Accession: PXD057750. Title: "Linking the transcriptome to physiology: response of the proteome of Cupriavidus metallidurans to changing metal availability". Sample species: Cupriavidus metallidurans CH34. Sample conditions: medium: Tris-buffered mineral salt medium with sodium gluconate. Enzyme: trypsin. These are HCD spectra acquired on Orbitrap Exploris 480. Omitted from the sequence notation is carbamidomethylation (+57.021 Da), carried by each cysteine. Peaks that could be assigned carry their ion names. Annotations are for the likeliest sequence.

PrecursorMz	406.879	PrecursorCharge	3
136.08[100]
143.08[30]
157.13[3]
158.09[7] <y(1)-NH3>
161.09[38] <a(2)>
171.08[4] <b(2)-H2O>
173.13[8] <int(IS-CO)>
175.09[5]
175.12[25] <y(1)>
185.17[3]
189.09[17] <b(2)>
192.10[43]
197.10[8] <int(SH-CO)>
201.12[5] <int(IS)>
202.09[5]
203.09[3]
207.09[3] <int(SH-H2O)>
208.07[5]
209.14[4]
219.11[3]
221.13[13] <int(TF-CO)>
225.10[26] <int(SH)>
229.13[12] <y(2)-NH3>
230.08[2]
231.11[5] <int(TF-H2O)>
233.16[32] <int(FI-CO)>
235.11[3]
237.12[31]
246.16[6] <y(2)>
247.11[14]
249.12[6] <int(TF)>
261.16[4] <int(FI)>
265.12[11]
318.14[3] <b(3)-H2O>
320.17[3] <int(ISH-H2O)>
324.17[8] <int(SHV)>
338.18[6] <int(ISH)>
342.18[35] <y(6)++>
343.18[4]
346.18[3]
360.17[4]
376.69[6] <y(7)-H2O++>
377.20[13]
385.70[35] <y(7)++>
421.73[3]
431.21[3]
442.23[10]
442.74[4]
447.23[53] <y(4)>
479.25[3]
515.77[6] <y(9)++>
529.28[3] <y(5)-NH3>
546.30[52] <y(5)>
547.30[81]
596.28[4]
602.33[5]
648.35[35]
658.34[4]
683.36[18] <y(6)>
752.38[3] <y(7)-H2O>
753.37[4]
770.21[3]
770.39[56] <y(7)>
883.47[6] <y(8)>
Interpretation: STFISHVSNAR
Conf.: 99%
PTMs: none
Elemental formula: C52H83N17O17
Calculated mass: 1217.6153 Da
Intensity explained: 53%
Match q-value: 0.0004
Source protein: GTPase Obg (obg, Q1LIQ0)
Taxon: Cupriavidus metallidurans
Measured neutral mass: 1217.615 Da